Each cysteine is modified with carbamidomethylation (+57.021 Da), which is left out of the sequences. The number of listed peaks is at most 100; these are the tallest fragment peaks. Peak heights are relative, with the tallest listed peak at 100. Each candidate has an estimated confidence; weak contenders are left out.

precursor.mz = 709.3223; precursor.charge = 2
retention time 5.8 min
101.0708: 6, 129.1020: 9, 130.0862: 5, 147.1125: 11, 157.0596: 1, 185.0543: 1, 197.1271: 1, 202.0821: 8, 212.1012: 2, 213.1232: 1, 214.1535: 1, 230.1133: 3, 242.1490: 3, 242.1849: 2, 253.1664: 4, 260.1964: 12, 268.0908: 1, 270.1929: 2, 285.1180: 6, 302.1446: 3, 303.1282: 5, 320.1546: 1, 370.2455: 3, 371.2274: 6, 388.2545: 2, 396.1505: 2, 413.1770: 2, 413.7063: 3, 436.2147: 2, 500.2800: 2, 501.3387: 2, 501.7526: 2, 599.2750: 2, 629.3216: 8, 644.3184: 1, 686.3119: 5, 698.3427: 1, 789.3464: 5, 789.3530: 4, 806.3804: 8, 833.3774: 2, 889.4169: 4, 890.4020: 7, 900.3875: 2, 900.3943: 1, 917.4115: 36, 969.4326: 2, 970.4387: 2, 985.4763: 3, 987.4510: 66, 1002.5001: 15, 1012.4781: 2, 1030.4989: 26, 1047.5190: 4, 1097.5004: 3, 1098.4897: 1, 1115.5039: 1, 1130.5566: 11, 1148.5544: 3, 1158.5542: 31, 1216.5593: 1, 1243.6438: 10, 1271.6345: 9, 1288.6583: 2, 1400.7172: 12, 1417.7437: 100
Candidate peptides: {"SNTQPGFSYSSSR": "confident"}
PTMs: none; Mass error: +2.2 ppm; Neutral mass: 1416.630 Da
Fragment ions:
m/z 101.0708: Imm-Q
m/z 185.0543: b2-17
m/z 202.0821: b2
m/z 285.1180: b3-18
m/z 303.1282: b3
m/z 413.1770: b4-18
m/z 436.2147: y4
m/z 599.2750: y5
m/z 686.3119: y6
m/z 833.3774: y7
m/z 890.4020: y8
m/z 969.4326: y9-18
m/z 970.4387: y9-17
m/z 987.4510: y9
m/z 1097.5004: y10-18
m/z 1098.4897: y10-17
m/z 1115.5039: y10
m/z 1216.5593: y11

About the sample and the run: enzyme=trypsin. Spectra from Orbitrap Fusion Lumos.